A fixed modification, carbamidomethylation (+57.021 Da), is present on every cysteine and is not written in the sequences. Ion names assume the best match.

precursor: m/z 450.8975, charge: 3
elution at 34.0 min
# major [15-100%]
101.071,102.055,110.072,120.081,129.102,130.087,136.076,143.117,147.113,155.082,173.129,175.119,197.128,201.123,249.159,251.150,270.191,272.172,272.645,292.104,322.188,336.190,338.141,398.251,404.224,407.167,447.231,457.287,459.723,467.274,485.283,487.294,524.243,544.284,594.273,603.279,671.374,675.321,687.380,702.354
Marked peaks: y1 at 175.119; y4 at 447.231; y5 at 544.284; y5^2+ at 272.645; b2 at 251.150; b3 at 322.188; imm Q at 101.071; imm E at 102.055; imm H at 110.072
Peptide matches: {"LHAAEGVEPGSQR": 0.90}
Mods: none
Elemental formula: C56H91N19O20
Matched intensity: 27%
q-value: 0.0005
Protein match: Ubiquitin domain-containing protein 2 (UBTD2, Q8WUN7)
Position in protein: 181-193
Protein's organism: Homo sapiens
Precursor neutral mass: 1349.671 Da
Residues the ladder does not order: L1-H2, A4-E8, G10-Q12

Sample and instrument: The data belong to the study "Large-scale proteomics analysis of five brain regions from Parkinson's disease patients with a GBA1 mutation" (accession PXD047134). Derived from Homo sapiens. Peptides were produced with trypsin as the protease. The measurements used Q Exactive HF as the mass spectrometer and HCD for fragmentation.